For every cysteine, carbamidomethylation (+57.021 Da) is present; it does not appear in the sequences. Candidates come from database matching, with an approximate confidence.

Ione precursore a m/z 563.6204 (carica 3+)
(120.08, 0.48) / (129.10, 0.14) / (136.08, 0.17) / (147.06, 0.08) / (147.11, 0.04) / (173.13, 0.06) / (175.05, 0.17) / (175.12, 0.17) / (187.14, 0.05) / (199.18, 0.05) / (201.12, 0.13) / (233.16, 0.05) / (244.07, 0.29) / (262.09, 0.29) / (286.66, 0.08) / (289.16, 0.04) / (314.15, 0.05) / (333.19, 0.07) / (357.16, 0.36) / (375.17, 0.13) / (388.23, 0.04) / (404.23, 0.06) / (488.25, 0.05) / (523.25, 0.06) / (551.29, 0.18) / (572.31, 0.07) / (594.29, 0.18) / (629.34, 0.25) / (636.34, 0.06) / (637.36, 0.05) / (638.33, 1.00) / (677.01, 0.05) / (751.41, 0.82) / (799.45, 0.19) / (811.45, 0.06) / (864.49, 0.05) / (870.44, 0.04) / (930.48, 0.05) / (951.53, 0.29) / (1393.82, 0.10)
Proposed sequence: EPSLNAFMGLGPAAWK
Confidence: highly likely
Theoretical neutral mass: 1687.8392 Da
Precursor mass error: +0.1 ppm
Intensity explained: 26%
Cleavages seen: 8 of 15
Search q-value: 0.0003
From protein: Fumarylacetoacetase (NEMVEDRAFT_v1g241460, A7RY01)
Residues: 64-79
Taxon: Nematostella vectensis
Ions assigned: 120.08: imm(F), 629.34: y6, 799.45: y8, 594.29: b6-H2O, 129.10: y1-H2O, 286.66: y5^2, 572.31: y5, 333.19: y2, 523.25: b5-H2O, 404.23: y3, 930.48: y9, 488.25: y14^3, 147.11: y1

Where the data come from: The sample comes from Nematostella vectensis. Eggs dejellied with cysteine; lysis in 8 M urea/ammonium bicarbonate, DTT/iodoacetamide, trypsin digestion, C18 StageTip desalting; nanoUHPLC 180-min gradient on 50 cm PepMap C18, Q Exactive Plus, data-dependent top-15 HCD. Digestion of the proteins employed trypsin. Peaks come from MaxQuant's processed lists, in which most multiply charged fragments are given as 1+.